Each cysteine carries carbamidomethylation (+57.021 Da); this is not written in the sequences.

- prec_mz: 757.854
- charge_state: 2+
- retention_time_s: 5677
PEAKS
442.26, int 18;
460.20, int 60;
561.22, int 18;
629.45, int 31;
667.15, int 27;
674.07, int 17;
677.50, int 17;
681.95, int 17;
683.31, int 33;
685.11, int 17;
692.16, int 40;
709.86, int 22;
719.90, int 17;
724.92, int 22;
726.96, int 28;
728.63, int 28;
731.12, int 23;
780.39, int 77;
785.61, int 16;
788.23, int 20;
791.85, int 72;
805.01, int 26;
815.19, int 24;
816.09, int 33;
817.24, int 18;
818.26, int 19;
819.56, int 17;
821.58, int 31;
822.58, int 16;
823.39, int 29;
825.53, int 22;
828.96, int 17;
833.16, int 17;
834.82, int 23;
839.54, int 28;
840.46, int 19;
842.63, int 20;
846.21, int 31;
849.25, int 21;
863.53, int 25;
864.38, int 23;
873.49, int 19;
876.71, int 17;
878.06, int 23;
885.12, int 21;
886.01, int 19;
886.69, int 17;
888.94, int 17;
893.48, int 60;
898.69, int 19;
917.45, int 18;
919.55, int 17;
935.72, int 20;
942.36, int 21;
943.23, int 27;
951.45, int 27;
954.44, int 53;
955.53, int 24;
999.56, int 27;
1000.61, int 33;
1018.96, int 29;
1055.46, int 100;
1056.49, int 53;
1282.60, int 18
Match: DFSTLKFDTPETN
How sure: high
Modifications: none; Chemical formula: C67H99N15O25; Monoisotopic mass: 1513.6937 Da; Share of listed intensity explained: 23%; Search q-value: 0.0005; Taxon: Schizosaccharomyces pombe; Residues whose order the peaks leave open: D1-L5, P10-N13
What each peak is:
460.20 → y4
561.22 → y5
823.39 → y7
951.45 → y8
839.54 → b7
954.44 → b8
1055.46 → b9
840.46 → b7+i
955.53 → b8+i
1056.49 → b9+i

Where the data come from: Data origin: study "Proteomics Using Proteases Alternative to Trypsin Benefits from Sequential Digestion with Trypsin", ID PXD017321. Origin (species): Schizosaccharomyces pombe OY26. Sample details: strain: oy26; material: whole cell lysate; extract: in-gel digest with AspN. Protein cleavage by Asp-N. Run on LTQ Orbitrap Elite, fragmented with CID. Fragment m/z values are accurate only to about 0.5.